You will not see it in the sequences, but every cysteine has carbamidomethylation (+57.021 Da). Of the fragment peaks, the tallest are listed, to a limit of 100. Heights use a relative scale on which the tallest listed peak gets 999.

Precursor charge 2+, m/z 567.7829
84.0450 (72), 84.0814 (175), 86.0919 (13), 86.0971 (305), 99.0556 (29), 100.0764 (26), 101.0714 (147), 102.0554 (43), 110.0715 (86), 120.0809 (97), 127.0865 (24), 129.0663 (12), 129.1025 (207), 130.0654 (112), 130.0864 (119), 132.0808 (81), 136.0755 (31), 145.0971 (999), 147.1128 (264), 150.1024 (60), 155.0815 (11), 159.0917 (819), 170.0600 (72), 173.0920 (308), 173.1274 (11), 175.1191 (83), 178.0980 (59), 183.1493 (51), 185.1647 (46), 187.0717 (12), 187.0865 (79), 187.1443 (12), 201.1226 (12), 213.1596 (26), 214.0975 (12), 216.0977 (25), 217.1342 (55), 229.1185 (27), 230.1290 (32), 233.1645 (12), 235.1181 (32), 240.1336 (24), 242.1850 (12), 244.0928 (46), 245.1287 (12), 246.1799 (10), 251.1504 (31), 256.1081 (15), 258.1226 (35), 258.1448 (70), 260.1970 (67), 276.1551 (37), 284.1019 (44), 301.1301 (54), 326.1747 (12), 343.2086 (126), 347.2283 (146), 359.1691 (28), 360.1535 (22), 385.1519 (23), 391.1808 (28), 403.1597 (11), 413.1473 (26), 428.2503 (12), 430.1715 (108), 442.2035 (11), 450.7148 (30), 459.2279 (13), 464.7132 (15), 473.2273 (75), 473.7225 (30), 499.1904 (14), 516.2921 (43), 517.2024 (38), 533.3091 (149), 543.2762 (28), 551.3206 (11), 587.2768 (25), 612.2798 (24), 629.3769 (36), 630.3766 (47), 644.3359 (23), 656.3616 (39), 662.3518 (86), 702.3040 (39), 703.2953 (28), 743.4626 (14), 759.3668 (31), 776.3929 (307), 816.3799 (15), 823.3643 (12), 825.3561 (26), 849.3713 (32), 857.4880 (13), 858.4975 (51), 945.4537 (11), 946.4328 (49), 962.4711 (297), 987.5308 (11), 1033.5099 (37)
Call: TAWNEWSLK (0.99)
Modified residues: none
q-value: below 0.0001
Source protein: Uncharacterized protein (MXAN_0454, Q1DF49)
Species: Myxococcus xanthus
Neutral mass: 1133.551 Da
Order not shown by the fragments: none
Ions assigned:
84.05 immonium E-H2O
84.08 immonium K-NH3
86.10 immonium L/I
102.06 immonium E
129.10 y1-H2O
130.09 y1-NH3
145.10 a2
147.11 y1
155.08 b2-H2O
159.09 immonium W
173.09 b2
173.13 SL-CO internal
201.12 SL internal
216.10 NE-CO internal
230.13 AW-CO internal
242.19 y2-H2O
244.09 NE internal
258.12 AW internal
260.20 y2
301.13 WN internal
347.23 y3
359.17 b3
385.15 EWS-H2O internal
403.16 EWS internal
430.17 WNE internal
473.23 y7-NH3(2+)
517.20 NEWS internal
533.31 y4
644.34 y5-H2O
662.35 y5
759.37 y6-NH3
776.39 y6
945.45 y7-NH3
962.47 y7
1033.51 y8

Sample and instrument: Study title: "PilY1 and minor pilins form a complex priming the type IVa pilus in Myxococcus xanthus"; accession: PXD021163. The sample originates from Myxococcus xanthus DK 1622. The proteins had been digested by trypsin. The instrument in this experiment was Q Exactive.